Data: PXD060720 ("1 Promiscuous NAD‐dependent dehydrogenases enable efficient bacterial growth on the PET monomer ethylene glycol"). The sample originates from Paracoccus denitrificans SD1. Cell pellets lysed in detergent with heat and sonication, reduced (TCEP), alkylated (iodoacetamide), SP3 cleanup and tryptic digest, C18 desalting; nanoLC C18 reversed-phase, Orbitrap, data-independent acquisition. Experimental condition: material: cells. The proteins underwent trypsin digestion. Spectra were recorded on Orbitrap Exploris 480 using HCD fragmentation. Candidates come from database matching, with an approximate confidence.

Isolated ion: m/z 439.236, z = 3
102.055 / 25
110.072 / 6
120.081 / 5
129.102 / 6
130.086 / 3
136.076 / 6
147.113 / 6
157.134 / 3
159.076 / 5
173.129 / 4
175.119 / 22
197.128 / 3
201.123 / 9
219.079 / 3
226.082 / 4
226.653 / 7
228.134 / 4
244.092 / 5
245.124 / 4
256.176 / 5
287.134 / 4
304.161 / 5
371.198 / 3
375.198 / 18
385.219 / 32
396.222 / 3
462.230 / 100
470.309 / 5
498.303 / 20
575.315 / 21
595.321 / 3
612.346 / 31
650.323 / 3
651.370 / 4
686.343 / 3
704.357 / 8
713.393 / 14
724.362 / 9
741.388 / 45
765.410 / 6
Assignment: RVEINELSAER
Conf.: 99%
Next best: nothing close
Molecular formula: C54H94N18O20 | Monoisotopic mass: 1314.6892 Da | Explained intensity: 86% | Backbone bonds with an ion: 9 of 10 | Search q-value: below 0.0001 | From protein: Translocation and assembly module TamB C-terminal domain-containing protein (Pden_2678, A1B5H1) | Organism: Paracoccus denitrificans | Observed mass: 1314.686 Da | Stretches of unproven order: R1-V2
Ions assigned:
m/z 462.230: y4
m/z 741.388: b6
m/z 385.219: b3
m/z 612.346: b5
m/z 102.055: imm. E
m/z 175.119: y1
m/z 575.315: y5
m/z 498.303: b4
m/z 375.198: y3
m/z 713.393: a6
m/z 724.362: b6-17
m/z 201.123: LS internal
m/z 704.357: y6
m/z 304.161: y2
m/z 159.076: SA internal
m/z 120.081: b2-17^2
m/z 244.092: NE internal
m/z 470.309: a4
m/z 256.176: b2
m/z 173.129: LS-28 internal
m/z 228.134: IN internal
m/z 287.134: y2-17
m/z 226.082: NE-18 internal
m/z 371.198: b6^2
m/z 595.321: b5-17
m/z 686.343: y6-18